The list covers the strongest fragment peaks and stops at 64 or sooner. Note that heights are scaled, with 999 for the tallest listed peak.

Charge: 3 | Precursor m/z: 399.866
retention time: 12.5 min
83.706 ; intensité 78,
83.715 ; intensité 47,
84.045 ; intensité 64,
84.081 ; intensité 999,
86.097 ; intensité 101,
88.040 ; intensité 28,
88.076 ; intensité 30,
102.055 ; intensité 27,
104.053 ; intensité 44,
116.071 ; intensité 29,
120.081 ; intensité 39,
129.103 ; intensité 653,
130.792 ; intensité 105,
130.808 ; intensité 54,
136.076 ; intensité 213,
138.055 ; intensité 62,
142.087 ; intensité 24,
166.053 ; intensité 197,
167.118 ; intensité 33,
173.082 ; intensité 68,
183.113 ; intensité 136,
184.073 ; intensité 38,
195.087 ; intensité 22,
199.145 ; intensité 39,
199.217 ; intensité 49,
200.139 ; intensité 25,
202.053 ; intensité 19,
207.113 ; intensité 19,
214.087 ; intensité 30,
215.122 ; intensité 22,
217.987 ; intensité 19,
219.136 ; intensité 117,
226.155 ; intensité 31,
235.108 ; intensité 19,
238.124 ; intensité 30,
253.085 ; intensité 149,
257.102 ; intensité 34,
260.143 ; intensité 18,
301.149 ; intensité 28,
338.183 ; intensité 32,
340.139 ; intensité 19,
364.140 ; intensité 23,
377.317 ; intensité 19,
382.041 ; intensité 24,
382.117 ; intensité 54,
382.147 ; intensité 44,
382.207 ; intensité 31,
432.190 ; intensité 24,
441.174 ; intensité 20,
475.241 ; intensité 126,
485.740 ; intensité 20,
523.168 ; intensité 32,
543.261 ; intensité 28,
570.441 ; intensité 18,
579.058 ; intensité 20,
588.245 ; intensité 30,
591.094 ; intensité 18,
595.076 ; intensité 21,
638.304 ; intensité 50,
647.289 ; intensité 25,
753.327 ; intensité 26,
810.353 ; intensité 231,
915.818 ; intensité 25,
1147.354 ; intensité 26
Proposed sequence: KMKGDYHRY (firm, 99%)
Calculated monoisotopic mass: 1196.5761 Da; Matched intensity: 39%; From protein: 14-3-3 protein epsilon (YWHAE, P62258); Measured neutral mass: 1196.576 Da; Order taken from the database: K1-M2, R8-Y9
What each peak is: 338.183 -> y2 | 475.241 -> y3 | 238.124 -> y3(2+) | 638.304 -> y4 | 753.327 -> y5 | 810.353 -> y6 | 260.143 -> b2 | 543.261 -> b5-17 | 84.081 -> immonium K-17 | 88.040 -> immonium D | 104.053 -> immonium M | 136.076 -> immonium Y

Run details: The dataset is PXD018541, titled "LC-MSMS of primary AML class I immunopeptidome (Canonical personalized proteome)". Sample origin: Homo sapiens. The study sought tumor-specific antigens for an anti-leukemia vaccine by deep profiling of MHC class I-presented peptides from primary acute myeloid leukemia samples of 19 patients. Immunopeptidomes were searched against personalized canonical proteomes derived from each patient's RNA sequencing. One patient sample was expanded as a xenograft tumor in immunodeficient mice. Sample conditions: material: leukemic blasts; clinical group: acute myeloid leukemia; extract: MHC class I peptides. Data were acquired on peptides that had not been treated with a protease. For these measurements the instrument was Q Exactive HF.